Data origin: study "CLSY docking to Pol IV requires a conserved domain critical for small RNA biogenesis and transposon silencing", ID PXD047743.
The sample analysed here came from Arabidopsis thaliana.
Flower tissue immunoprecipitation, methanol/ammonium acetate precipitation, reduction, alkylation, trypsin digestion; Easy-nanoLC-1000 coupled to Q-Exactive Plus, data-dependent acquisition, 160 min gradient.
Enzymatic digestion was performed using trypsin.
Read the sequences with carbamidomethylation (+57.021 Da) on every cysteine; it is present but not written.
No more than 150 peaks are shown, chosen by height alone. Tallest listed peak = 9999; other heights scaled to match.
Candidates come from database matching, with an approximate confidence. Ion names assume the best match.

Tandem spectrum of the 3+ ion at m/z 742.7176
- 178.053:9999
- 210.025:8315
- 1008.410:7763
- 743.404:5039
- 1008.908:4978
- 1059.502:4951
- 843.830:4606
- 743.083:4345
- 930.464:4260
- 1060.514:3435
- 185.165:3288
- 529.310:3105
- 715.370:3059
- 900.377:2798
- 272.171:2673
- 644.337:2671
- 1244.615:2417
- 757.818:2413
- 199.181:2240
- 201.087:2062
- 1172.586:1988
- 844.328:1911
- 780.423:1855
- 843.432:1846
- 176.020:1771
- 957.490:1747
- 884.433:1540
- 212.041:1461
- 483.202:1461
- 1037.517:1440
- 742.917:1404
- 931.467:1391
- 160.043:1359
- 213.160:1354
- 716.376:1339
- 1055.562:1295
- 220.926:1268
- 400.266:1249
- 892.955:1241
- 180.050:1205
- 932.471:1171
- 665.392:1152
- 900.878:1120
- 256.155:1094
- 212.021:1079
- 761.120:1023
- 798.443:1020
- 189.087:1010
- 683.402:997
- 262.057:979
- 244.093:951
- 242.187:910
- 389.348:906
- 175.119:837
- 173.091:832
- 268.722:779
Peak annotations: 175.119: y1 +R | 272.171: y2 +P | 400.266: y3 +K | 529.310: y4 +E | 644.337: y5 +D | 715.370: y6 +A | 843.432: y7 +Q | 930.464: y8 +S | 1059.502: y9 +E | 1172.586: y10 +I | 892.955: y15++ | 201.087: b2 +EA | 683.402: b6 | 798.443: b7 +D | 256.155: y4-H2O++ | 884.433: y15-NH3++ | 665.392: b6-H2O | 780.423: b7-H2O | 1037.517: b9-NH3 | 173.091: a2 | 716.376: y6 isotope | 931.467: y8 isotope | 932.471: y8 2nd isotope | 1060.514: y9 isotope
Top candidate: EALKQLDQQIESQADEKPR 0.99
Chemical formula: C93H156N28O35; Precursor error: +1.0 ppm; Explained intensity: 36%; Cleavages seen: 14 of 18; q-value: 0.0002; Neutral mass: 2225.131 Da; Order not fixed by the main ion series: E1-A2, L3-K4, Q5-L6